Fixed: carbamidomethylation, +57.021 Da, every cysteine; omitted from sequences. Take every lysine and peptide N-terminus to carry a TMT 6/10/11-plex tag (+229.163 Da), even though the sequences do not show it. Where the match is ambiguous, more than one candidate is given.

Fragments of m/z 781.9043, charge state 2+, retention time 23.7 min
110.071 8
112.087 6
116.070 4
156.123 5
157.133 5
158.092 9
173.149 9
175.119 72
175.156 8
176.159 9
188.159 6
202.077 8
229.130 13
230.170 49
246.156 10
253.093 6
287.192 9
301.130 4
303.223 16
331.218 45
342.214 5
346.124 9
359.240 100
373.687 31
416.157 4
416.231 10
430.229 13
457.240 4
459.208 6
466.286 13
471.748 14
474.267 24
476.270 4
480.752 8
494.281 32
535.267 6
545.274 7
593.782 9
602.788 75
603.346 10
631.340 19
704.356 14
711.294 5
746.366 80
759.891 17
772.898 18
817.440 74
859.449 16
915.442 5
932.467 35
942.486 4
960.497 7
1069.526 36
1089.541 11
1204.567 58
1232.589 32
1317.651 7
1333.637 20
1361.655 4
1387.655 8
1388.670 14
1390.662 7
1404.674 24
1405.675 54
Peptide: TYHDITEDIAR, probability 99%
Bonds covered: 10 of 10
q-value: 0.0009
Precursor neutral mass: 1561.794 Da
Fragment ions: 359.24 y3, 746.37 b4, 602.79 b8(2+), 817.44 y7, 175.12 y1, 1204.57 b8, 230.17 whole tag, 331.22 b1, 1069.53 y9, 932.47 y8, 1232.59 y10, 494.28 b2, 474.27 y4, 631.34 b3, 772.90 prec-H2O(2+), 303.22 a1, 859.45 b5, 704.36 y6, 471.75 b6-H2O(2+), 430.23 b5(2+), 229.13 y2-NH3, 466.29 a2, 1089.54 b7, 603.35 a3, 246.16 y2, 593.78 b8-H2O(2+), 158.09 y1-NH3, 346.12 internal-TED, 110.07 immonium H, 480.75 b6(2+), 545.27 b7(2+), 960.50 b6, 1317.65 b9, 535.27 y9(2+), 112.09 immonium R-NH3, 253.09 internal-HD, 459.21 internal-DITE, 342.21 y3-NH3, 915.44 y8-NH3, 476.27 b2-H2O, 457.24 y4-NH3, 301.13 internal-YH, 416.16 internal-YHD, 942.49 b6-H2O

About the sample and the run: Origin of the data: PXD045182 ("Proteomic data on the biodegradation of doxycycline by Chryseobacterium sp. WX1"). The sample was sourced from Chryseobacterium sp. P567. Sample details: strain: WX1; material: cells; time: 24 h; medium: doxycycline degradation medium. Protein digestion was performed with trypsin. Acquired on Orbitrap Exploris 480 with HCD.